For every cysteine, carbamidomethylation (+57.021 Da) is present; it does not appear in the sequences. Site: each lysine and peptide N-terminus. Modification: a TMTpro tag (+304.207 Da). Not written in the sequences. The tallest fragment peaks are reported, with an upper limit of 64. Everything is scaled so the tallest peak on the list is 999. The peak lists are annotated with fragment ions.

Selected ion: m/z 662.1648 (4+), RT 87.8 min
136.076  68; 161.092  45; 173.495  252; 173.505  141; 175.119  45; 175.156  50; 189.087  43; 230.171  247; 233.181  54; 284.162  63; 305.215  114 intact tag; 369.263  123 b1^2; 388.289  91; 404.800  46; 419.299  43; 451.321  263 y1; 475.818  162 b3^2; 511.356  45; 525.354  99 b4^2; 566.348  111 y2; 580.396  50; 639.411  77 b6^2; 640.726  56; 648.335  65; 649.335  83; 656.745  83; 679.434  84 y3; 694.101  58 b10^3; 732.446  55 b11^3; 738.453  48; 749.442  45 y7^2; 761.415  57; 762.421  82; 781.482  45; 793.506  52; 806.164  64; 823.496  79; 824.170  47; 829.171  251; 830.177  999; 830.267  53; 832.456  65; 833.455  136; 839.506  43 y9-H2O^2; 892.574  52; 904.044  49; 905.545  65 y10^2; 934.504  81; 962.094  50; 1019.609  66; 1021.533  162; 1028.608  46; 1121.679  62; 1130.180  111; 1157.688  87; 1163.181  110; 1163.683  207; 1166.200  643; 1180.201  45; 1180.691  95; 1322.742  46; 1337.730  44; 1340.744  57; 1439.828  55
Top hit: KVNVVEQEKIDK
Posterior probability: 99%
Chemical formula: C94[13C]28H209N21[15N]8O33
Precursor error: +1.2 ppm
Intensity explained: 19%
Bonds covered: 9 of 11
Neutral mass: 2644.630 Da
Stretches of unproven order: Q7-K9

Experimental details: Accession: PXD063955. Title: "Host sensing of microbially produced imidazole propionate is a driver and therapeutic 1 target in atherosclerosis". Taxonomy: Mus musculus. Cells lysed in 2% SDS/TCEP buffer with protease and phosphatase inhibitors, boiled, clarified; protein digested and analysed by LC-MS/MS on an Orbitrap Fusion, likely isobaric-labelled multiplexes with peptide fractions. The enzyme used for digestion was trypsin. Spectra from Orbitrap Fusion, fragmentation method HCD.